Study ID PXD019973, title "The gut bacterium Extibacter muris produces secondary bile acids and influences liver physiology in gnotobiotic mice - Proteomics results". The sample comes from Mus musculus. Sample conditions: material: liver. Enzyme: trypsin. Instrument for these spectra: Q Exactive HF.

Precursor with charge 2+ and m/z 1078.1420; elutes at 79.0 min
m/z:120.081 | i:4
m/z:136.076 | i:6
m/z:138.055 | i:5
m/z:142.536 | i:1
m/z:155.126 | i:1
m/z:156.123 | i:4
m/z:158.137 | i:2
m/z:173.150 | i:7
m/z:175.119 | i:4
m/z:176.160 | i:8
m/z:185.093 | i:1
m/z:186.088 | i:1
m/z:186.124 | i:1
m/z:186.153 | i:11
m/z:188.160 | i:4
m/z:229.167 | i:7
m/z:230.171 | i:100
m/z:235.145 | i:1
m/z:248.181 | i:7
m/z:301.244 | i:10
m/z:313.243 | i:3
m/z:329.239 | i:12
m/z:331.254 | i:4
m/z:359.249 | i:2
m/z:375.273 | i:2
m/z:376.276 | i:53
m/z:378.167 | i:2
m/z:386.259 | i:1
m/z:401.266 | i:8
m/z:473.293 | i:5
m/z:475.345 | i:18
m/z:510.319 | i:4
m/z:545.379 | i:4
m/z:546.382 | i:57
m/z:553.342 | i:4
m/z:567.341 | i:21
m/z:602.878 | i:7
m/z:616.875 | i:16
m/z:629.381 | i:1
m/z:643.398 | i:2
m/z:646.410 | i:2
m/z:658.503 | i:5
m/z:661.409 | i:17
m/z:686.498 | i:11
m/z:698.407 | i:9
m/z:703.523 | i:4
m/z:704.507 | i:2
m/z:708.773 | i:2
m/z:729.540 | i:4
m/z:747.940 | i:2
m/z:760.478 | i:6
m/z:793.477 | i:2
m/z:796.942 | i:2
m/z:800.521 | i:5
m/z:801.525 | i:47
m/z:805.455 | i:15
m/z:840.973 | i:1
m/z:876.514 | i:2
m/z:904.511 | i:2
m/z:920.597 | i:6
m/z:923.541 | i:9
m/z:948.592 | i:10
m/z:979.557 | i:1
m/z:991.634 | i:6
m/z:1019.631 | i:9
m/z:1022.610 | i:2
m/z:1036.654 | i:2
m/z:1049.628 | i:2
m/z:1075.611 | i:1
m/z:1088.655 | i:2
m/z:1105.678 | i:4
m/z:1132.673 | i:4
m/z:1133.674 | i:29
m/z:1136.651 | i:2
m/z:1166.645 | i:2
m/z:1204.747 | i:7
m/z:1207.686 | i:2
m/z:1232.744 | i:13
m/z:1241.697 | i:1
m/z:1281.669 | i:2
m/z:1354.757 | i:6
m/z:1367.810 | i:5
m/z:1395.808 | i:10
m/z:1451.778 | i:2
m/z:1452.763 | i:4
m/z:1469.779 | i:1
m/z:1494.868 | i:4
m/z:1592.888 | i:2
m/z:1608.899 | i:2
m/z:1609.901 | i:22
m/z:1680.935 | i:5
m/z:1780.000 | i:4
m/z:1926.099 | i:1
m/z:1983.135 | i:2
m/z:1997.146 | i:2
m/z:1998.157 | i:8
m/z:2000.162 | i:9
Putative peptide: [TMT6plex]-VK[TMT6plex]DFANVYVDAVK[TMT6plex]
Certainty: confident
Also possible: none in contention
Molecular formula: C92[13C]12H166N19[15N]3O26
Precursor mass error: +1.7 ppm
Intensity explained: 78%
Bond coverage: 12 of 12
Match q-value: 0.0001
Species: Mus musculus
Peak labels: tag ion 230.17, y3 546.38, y1 376.28, b3 801.53, b6 1133.67, b10 1609.90, b6 2+ 567.34, y2 475.35, y4 661.41, b7 2+ 616.88, b10 2+ 805.46, b7 1232.74, b1 329.24, b2 686.50, b8 1395.81, b4 948.59, a1 301.24, y6 923.54, b5 1019.63, b8 2+ 698.41, a7 1204.75, a4 920.60, a5 991.63, y5 760.48, y10 1354.76, imm(Y) 136.08, b11 1680.94, a2 658.50, internal K[TMT6plex]D 473.29, a8 1367.81, b9 1494.87, b12 1780.00, a6 1105.68, y11-NH3 1452.76, imm(F) 120.08, b10-NH3 2+ 796.94, y9 1207.69, y11-H2O 1451.78, b9 2+ 747.94, y8 1136.65, b10-NH3 1592.89, internal YVD 378.17, y1-NH3 359.25, y4-H2O 643.40, y7 1022.61, b11 2+ 840.97, y11 1469.78, internal AN 186.09